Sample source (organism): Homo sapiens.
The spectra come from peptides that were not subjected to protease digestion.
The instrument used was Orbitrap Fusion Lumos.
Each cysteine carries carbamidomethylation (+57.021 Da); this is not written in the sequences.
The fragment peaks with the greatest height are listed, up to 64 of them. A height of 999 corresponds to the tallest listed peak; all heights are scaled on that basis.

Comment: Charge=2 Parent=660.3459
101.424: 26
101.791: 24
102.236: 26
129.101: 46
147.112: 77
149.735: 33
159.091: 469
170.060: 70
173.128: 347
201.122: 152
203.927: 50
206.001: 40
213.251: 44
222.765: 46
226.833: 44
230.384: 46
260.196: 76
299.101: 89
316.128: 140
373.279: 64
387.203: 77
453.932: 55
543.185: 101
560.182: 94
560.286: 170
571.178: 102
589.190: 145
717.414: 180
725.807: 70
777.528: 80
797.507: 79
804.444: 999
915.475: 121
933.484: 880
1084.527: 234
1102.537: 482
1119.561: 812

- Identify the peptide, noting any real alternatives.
  1. SLWESSQELLK: 99%

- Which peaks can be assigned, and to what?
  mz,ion
147.112,y1
260.196,y2
373.279,y3
717.414,y6
804.444,y7
933.484,y8
1119.561,y9
560.286,y9^2
201.122,b2
387.203,b3
129.101,y1-H2O
915.475,y8-H2O
1102.537,y9-NH3
173.128,a2
316.128,internal WE
159.091,immonium W

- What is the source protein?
  Cohesin subunit SA-1 (STAG1, Q8WVM7), residues 487 to 497.